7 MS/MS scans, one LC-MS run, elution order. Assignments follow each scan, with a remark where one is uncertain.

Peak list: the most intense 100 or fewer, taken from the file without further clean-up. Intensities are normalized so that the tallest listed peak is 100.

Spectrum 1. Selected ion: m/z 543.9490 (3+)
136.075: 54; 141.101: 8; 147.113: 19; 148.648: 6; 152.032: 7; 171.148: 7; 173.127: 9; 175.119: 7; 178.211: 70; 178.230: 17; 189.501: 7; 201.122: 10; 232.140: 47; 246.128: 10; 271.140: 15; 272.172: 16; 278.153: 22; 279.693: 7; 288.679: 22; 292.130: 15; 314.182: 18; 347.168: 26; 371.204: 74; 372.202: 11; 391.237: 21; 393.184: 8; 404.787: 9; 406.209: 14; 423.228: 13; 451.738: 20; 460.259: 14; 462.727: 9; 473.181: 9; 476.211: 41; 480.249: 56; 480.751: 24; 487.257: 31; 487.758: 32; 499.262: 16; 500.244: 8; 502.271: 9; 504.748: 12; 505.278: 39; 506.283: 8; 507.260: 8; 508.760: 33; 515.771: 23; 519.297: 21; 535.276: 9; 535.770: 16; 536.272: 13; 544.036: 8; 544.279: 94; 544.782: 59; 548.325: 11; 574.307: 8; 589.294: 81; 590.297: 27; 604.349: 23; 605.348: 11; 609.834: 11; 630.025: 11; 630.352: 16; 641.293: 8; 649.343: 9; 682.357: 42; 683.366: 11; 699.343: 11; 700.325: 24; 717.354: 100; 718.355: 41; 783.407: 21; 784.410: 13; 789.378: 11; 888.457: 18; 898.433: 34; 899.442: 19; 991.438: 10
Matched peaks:
m/z 136.075: imm Y
m/z 147.113: y_1
m/z 278.153: y_2
m/z 391.237: y_3
m/z 406.209: b_2
m/z 502.271: y_4-NH3
m/z 504.748: y_8-H2O 2+
m/z 505.278: b_3
m/z 506.283: b_3 iso1
m/z 519.297: y_4
m/z 604.349: b_4
m/z 605.348: b_4 iso1
m/z 682.357: y_5
m/z 683.366: y_5 iso1
m/z 783.407: y_6
m/z 784.410: y_6 iso1
m/z 898.433: y_7
m/z 899.442: y_7 iso1
Leading candidate: YK[GG]VVQDTYQIMK
Est. probability: 0.99
Theoretical neutral mass: 1628.8232 Da | Matched intensity: 22% | Bond coverage: 10 of 11 | Residues the ladder does not order: Y1-K2

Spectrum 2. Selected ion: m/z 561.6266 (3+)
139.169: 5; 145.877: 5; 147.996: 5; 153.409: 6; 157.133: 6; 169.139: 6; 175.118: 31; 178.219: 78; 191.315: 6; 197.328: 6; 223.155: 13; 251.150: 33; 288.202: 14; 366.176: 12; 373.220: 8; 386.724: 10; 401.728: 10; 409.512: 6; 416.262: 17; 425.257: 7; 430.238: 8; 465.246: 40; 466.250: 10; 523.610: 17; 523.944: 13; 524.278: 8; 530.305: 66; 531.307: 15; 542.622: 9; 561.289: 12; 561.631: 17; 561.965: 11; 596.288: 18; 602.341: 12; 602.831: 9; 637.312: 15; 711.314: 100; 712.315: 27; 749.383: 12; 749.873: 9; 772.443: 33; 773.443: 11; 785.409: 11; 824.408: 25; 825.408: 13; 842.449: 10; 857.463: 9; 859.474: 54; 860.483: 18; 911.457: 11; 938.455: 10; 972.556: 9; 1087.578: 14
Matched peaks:
m/z 175.118: y_1
m/z 223.155: a_2
m/z 251.150: b_2
m/z 288.202: y_2
m/z 366.176: b_3
m/z 386.724: y_5 2+
m/z 416.262: y_3
m/z 430.238: y_6 2+
m/z 465.246: b_4
m/z 466.250: b_4 iso1
m/z 530.305: y_4
m/z 531.307: y_4 iso1
m/z 596.288: b_5
m/z 711.314: b_6
m/z 712.315: b_6 iso1
m/z 772.443: y_5
m/z 773.443: y_5 iso1
m/z 824.408: b_7
m/z 825.408: b_7 iso1
m/z 842.449: y_6-NH3
m/z 859.474: y_6
m/z 860.483: y_6 iso1
m/z 972.556: y_7
m/z 1087.578: y_8
Leading candidate: HLDVMDLSK[GG]NQIR
Est. probability: 0.99
Theoretical neutral mass: 1681.8570 Da | Matched intensity: 64% | Bond coverage: 11 of 12 | Residues the ladder does not order: H1-L2

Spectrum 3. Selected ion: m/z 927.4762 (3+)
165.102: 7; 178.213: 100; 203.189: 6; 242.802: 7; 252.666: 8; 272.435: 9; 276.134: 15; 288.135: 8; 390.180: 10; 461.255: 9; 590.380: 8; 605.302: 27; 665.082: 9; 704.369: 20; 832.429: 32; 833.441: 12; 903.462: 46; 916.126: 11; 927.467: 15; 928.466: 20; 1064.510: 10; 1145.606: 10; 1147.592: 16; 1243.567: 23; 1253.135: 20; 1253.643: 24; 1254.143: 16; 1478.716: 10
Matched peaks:
m/z 276.134: b_2
m/z 390.180: b_3
m/z 461.255: y_4
m/z 605.302: y_6
m/z 704.369: y_7
m/z 832.429: y_8
m/z 903.462: y_9
m/z 1145.606: y_10
m/z 1253.135: y_22 2+
m/z 1253.643: y_22 2+ iso1
m/z 1254.143: y_22 2+ iso2
Leading candidate: FQNVADLHLYLYSAK[GG]AQVSGQSAR
Est. probability: 0.90
Theoretical neutral mass: 2779.4042 Da | Matched intensity: 45% | Bond coverage: 8 of 23 | Residues the ladder does not order: F1-Q2, V4-A14, S19-G20, Q21-R24

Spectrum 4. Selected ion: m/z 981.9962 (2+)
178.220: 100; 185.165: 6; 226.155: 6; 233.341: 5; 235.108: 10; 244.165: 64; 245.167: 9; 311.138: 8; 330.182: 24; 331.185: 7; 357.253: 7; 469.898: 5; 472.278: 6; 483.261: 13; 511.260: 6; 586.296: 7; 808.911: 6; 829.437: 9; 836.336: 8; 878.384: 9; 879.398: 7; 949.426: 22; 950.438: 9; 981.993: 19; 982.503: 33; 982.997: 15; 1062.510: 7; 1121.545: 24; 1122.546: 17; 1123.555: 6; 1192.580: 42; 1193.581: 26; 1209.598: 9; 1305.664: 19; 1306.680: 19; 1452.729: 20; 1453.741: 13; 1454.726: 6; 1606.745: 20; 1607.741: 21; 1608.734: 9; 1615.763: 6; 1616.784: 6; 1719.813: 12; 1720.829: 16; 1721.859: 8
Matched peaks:
m/z 226.155: y_2-H2O
m/z 235.108: b_2
m/z 244.165: y_2
m/z 245.167: y_2 iso1
m/z 311.138: internal YF
m/z 330.182: b_3-H2O
m/z 331.185: b_3-H2O iso1
m/z 357.253: y_3
m/z 472.278: y_4
m/z 483.261: a_4
m/z 511.260: b_4
m/z 829.437: y_7
m/z 981.993: parent 2+
m/z 982.503: parent 2+ iso1
m/z 982.997: parent 2+ iso2
m/z 1121.545: y_9
m/z 1122.546: y_9 iso1
m/z 1123.555: y_9 iso2
m/z 1192.580: y_10
m/z 1193.581: y_10 iso1
m/z 1305.664: y_11
m/z 1452.729: y_12
m/z 1453.741: y_12 iso1
m/z 1606.745: b_13
m/z 1607.741: b_13 iso1
m/z 1608.734: b_13 iso2
m/z 1719.813: b_14
m/z 1720.829: b_14 iso1
Leading candidate: FSLYFLAYEDKNDIPK
Est. probability: 0.99
Theoretical neutral mass: 1961.9775 Da | Matched intensity: 66% | Bond coverage: 9 of 15 | Residues the ladder does not order: F1-S2, L3-Y4, Y8-E9, D10-N12, P15-K16

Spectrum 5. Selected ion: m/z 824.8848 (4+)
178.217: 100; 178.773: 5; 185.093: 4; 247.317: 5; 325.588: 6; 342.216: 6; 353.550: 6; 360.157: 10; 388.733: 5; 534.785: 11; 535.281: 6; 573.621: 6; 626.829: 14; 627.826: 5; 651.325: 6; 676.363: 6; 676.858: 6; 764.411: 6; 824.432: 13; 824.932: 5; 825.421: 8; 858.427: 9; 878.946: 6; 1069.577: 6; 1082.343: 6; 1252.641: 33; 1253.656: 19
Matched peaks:
m/z 185.093: a_2
m/z 360.157: b_3
m/z 534.785: y_9 2+
m/z 626.829: y_11 2+
m/z 676.363: y_12 2+
m/z 858.427: y_7
m/z 1252.641: y_11
Leading candidate: DPFLC[Carbamidomethyl]C[Carbamidomethyl]DPYSGDLYK[GG]VPSPLTC[Carbamidomethyl]LAHTR
Est. probability: 0.60

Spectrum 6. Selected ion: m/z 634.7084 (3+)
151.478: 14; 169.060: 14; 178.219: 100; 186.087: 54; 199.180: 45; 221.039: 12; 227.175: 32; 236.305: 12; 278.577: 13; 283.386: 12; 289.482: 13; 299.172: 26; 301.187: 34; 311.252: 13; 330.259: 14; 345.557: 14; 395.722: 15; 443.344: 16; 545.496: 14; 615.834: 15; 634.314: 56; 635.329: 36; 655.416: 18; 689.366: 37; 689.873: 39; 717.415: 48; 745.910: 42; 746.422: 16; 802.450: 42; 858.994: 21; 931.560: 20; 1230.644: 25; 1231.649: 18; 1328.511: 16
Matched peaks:
m/z 199.180: a_2
m/z 227.175: b_2
m/z 301.187: y_3
m/z 655.416: y_6
m/z 717.415: y_11 2+
m/z 931.560: y_8
Leading candidate: ILLEPYK[GG]YLLQLPGK
Est. probability: 0.90
Theoretical neutral mass: 1901.1026 Da | Matched intensity: 22% | Bond coverage: 5 of 14 | Residues the ladder does not order: L3-E4, P5-K7, Y8-L9, L10-L12, P13-K15

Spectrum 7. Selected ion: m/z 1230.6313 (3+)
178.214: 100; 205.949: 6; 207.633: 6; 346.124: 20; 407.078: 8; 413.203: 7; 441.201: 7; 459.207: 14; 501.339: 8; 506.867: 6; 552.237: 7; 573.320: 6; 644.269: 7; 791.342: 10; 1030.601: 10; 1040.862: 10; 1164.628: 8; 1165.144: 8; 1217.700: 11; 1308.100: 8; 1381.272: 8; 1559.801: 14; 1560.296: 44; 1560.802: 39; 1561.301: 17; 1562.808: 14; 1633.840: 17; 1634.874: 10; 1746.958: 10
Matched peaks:
m/z 346.124: b_3
m/z 441.201: b_4-H2O
m/z 459.207: b_4
m/z 501.339: y_5
m/z 644.269: internal PEMASQ
m/z 1030.601: y_8
m/z 1164.628: y_20 2+
m/z 1559.801: y_27 2+
m/z 1560.296: y_27 2+ iso1
m/z 1560.802: y_27 2+ iso2
m/z 1561.301: y_27 2+ iso3
m/z 1746.958: y_15
Leading candidate: ESEILPEMASQFPEEILLASC[Carbamidomethyl]VSVWK[GG]TAAVLK
Est. probability: 0.85
Not ruled out: ESEILPEMASQFPEEILLASC[Carbamidomethyl]VSVWKTAAVLK[GG] 0.05
The site of the modification is ambiguous.
Theoretical neutral mass: 3688.8732 Da | Matched intensity: 45% | Bond coverage: 7 of 31 | Residues the ladder does not order: E1-E3, P6-F12, P13-L17, L18-V24, W25-T27, A28-K32

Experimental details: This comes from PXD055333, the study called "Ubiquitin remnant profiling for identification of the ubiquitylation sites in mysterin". The sample is from Homo sapiens. Experimental condition: strain: HEK293T; material: cells; genotype: mysterin RZ finger mutant (H4509A) overexpression; extract: K-ε-GG ubiquitin remnant peptide enrichment. Proteolysis was carried out with trypsin. Mass spectrometer Orbitrap Fusion Lumos, fragmentation HCD.